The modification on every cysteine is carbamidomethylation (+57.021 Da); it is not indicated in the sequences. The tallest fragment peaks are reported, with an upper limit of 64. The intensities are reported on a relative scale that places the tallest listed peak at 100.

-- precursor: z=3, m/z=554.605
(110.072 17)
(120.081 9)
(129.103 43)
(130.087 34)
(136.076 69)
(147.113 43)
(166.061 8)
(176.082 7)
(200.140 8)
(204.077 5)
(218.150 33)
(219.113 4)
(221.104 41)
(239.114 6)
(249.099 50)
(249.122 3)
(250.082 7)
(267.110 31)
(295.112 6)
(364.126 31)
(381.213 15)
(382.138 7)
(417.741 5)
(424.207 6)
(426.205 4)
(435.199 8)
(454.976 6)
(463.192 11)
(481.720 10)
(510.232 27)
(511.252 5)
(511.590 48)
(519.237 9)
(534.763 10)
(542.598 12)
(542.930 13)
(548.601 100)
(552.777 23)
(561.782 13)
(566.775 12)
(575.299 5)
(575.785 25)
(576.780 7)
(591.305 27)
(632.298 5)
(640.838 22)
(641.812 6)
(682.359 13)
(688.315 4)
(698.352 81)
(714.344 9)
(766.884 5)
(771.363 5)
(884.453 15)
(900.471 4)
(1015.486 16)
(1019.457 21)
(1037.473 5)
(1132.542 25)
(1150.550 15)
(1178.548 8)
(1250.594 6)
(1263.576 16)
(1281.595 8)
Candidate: EHDVLRDDGIMYAK
Match confidence: high
Mods: none
Calculated mass: 1660.7879 Da
Source protein: Neutral cholesterol ester hydrolase 1 (NCEH1, Q6PIU2)
Organism: Homo sapiens
Precursor neutral mass: 1660.793 Da
Interpreted peaks: immonium H 110.072; y1-H2O 129.103; y1-NH3 130.087; immonium Y 136.076; y1 147.113; y2-H2O 200.140; y2 218.150; a2 239.114; b2-H2O 249.099; b2 267.110; internal MY 295.112; b3-H2O 364.126; y3 381.213; b3 382.138; b7-H2O 2+ 424.207; b4-H2O 463.192; b8-H2O 2+ 481.720; b9-H2O 2+ 510.232; y13 3+ 511.590; b9 2+ 519.237; y9 2+ 534.763; p-H2O 3+ 548.601; b10-H2O 2+ 566.775; b10 2+ 575.785; y10 2+ 591.305; b11-H2O 2+ 632.298; y11 2+ 640.838; y6 682.359; y12 2+ 698.352; y13 2+ 766.884; b9-H2O 1019.457; b9 1037.473; b10-H2O 1132.542; b10 1150.550; b11-H2O 1263.576; b11 1281.595

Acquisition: Source organism: Homo sapiens. Ions fragmented via HCD.